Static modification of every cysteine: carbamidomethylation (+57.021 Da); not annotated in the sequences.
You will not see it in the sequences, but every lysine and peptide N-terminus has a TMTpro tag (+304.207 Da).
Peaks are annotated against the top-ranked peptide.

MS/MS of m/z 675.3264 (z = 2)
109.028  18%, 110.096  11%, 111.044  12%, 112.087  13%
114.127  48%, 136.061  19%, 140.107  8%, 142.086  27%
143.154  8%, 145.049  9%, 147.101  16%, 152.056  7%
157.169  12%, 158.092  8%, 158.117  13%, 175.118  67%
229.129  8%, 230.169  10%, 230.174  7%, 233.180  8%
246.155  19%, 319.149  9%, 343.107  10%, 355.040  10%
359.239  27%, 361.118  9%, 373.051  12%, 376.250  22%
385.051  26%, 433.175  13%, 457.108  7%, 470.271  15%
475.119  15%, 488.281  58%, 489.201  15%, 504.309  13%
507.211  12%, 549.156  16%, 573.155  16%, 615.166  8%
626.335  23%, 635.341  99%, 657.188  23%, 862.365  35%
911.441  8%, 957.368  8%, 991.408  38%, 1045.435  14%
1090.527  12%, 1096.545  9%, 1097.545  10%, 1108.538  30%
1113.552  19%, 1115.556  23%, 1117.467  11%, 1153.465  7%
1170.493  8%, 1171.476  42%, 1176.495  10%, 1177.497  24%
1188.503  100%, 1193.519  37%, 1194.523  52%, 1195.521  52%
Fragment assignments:
ion	m/z
y1 +R	175.12
y2 +A	246.16
y3 +L	359.24
y4 +E	488.28
b1 +A	376.25
b2 +Q	504.31
b4 +Y(ph)D	862.37
b5 +E	991.41
y1-NH3	158.09
y2-NH3	229.13
y4-H2O	470.27
y7-NH3	957.37
p-H3PO4++	626.34
imm(R-NH3)	112.09
Top hit: AQY(ph)DELAR (0.99)
Mods: phosphorylation on Y3 | Error: +2.5 ppm | Matched intensity: 26% | Source protein: Keratin, type I cytoskeletal 18 (KRT18, P05783) | Species: Homo sapiens | Order not fixed by the main ion series: Y3-D4

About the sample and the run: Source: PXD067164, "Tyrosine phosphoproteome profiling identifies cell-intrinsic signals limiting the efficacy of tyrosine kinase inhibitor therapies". organism=Homo sapiens. The protein sample was treated with trypsin for digestion. Acquisition details: instrument Orbitrap Exploris 480, fragmentation HCD.